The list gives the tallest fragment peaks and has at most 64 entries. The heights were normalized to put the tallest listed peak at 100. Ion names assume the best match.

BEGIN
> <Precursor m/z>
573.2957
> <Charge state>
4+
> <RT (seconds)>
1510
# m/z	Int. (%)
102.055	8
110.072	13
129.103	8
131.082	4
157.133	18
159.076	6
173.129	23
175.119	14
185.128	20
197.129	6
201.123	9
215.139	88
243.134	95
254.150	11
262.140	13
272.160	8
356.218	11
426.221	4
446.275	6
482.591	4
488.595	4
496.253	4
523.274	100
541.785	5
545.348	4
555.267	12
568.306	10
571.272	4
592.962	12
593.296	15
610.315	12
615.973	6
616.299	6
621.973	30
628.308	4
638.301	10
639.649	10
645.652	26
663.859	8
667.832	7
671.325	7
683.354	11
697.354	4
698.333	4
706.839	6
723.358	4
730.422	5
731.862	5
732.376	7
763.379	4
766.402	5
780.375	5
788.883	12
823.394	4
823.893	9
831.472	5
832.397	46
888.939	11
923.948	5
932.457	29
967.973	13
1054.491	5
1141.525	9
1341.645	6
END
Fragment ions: 175.119 = y_1; 426.221 = y_4; 523.274 = y_5; 262.140 = y_5++; 638.301 = y_6; 766.402 = y_7; 541.785 = y_10++; 610.315 = y_11++; 667.832 = y_12++; 731.862 = y_13++; 788.883 = y_14++; 832.397 = y_15++; 555.267 = y_15+++; 888.939 = y_16++; 592.962 = y_16+++; 932.457 = y_17++; 621.973 = y_17+++; 967.973 = y_18++; 645.652 = y_18+++; 243.134 = b_2; 356.218 = b_3; 780.375 = y_14-NH3++; 823.394 = y_15-H2O++; 823.893 = y_15-NH3++; 923.948 = y_17-NH3++; 215.139 = a_2; 131.082 = int AS-CO; 157.133 = int IA-CO; 159.076 = int AS; 173.129 = int SL-CO; 185.128 = int IA; 201.123 = int SL; 254.150 = int IAS-H2O; 272.160 = int IAS; 102.055 = immonium E; 110.072 = immonium H; 593.296 = y_16+++ isotope
Likeliest peptide: LEIASLSNQDHTSKKDPGGHR [confident]
PTMs: none | Monoisotopic mass: 2289.1462 Da | Share of listed intensity explained: 82% | Organism: Homo sapiens

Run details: The biological material was derived from Homo sapiens. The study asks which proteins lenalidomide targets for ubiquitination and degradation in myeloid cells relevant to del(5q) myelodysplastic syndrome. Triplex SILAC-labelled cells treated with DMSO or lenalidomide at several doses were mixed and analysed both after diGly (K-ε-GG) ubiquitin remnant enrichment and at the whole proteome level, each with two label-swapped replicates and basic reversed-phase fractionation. Sample details: extract: whole proteome; method: triplex SILAC (light/medium/heavy), basic reversed-phase fractionation, Q Exactive; silac mix: light DMSO, medium lenalidomide 1 uM, heavy lenalidomide 10 uM; fraction: 03. Proteolysis was carried out with trypsin. Ions fragmented via HCD.